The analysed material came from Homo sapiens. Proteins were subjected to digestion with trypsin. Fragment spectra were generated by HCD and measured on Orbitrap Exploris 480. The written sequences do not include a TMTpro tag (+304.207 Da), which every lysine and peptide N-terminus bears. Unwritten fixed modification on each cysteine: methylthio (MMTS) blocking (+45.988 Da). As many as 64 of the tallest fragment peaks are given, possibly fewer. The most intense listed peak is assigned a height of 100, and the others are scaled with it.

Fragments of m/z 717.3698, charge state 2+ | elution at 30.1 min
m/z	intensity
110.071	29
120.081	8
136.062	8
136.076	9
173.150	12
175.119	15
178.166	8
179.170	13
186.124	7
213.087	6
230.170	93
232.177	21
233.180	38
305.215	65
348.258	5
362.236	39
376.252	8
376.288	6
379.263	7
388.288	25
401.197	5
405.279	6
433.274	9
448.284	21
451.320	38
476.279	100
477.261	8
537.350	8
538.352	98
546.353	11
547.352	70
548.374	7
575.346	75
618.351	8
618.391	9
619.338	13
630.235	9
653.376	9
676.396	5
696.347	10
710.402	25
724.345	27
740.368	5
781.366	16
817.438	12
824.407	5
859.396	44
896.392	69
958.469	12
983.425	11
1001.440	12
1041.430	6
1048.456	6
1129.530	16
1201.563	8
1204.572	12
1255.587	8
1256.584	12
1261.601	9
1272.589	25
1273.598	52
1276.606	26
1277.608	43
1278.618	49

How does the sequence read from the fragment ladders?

The precursor m/z of 717.3698 at charge 2+ translates to a neutral mass of 1432.725 Da.

The y series goes from the C-terminus, and its starting value is water plus a proton (19.018):
y1 451.320: +432.302 = K(+304.21)
y2 538.352: +87.032 = S
y3 653.376: +115.024 = D
y4 710.402: +57.026 = G
y5 859.396: +148.994 = C(+45.99)
y6 958.469: +99.073 = V
MH+ - last y ion: 475.26 = a mass that would fit G + N, after taking off the terminal +304.21

Start at 1.007 (a proton) and follow the b series from the N-terminus:
b1 362.236: +361.229 = G with the terminal +304.21
b2 476.279: +114.043 = N
b3 575.346: +99.067 = V
b4 724.345: +148.999 = C(+45.99)
b5 781.366: +57.021 = G
b6 896.392: +115.026 = D
b7 983.425: +87.033 = S
From: last b ion; to: whole peptide (MH+ - H2O); difference: 432.30 = K(+304.21)

Match: GNVCGDSK, calculated mass 1432.730 Da.

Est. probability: 0.99
Marked peaks: 305.215 [tag ion] | 362.236 [b1] | 448.284 [a2] | 451.320 [y1] | 476.279 [b2] | 538.352 [y2] | 547.352 [a3] | 575.346 [b3] | 653.376 [y3] | 696.347 [a4] | 710.402 [y4] | 724.345 [b4] | 781.366 [b5] | 859.396 [y5] | 896.392 [b6] | 958.469 [y6] | 983.425 [b7]